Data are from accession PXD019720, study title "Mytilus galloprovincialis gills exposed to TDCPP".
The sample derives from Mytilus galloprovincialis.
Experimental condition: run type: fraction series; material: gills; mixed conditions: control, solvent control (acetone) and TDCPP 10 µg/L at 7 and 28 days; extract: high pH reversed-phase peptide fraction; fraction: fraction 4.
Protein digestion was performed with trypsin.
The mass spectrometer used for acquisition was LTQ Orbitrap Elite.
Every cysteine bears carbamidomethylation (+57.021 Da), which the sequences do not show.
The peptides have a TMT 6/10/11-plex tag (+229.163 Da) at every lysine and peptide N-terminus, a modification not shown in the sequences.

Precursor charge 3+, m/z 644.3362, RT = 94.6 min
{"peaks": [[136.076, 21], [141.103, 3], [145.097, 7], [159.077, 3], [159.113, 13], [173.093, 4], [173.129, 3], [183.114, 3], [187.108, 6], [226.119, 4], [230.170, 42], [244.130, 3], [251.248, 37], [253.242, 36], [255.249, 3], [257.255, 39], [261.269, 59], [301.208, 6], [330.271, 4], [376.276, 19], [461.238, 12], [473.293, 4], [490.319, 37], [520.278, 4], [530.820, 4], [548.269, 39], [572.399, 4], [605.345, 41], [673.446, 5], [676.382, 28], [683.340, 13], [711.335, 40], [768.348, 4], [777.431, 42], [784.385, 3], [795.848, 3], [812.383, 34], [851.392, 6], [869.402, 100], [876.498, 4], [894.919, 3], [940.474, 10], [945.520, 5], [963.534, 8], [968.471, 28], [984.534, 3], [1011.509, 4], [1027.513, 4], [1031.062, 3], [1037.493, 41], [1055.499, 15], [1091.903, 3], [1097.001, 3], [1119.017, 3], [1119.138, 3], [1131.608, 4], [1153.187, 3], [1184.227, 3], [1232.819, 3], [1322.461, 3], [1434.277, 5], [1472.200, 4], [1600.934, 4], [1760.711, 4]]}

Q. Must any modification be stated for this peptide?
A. No, there is none to report.

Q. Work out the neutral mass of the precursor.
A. 1929.987 Da [(m/z − 1.00728) × 3].

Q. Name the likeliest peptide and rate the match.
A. ACSYTGVSVTADNK - very high, 99%

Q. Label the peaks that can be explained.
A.
y1: 376.276
y2: 490.319
y3: 605.345
y4: 676.382
y5: 777.431
y6: 876.498
y7: 963.534
b1: 301.208
b2: 461.238
b3: 548.269
b4: 711.335
b5: 812.383
b6: 869.402
b7: 968.471
b8: 1055.499
y2-17: 473.293
y7-18: 945.520
b6-18: 851.392
b8-18: 1037.493
a3: 520.278
a4: 683.340
a5: 784.385
a7: 940.474
a8: 1027.513
int(TA-28): 145.097
int(TG): 159.077
int(VS-28): 159.113
int(TA): 173.093
int(VS): 187.108
int(GVS-18): 226.119
int(GVS): 244.130
Y immonium: 136.076
intact tag: 230.170

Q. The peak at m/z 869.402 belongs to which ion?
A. The signal at m/z 869.402 is annotated b6: the first 6 residues (ACSYTG), charge 1+.

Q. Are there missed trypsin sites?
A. There are none.

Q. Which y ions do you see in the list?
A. y1, y2, y3, y4, y5, y6 and y7.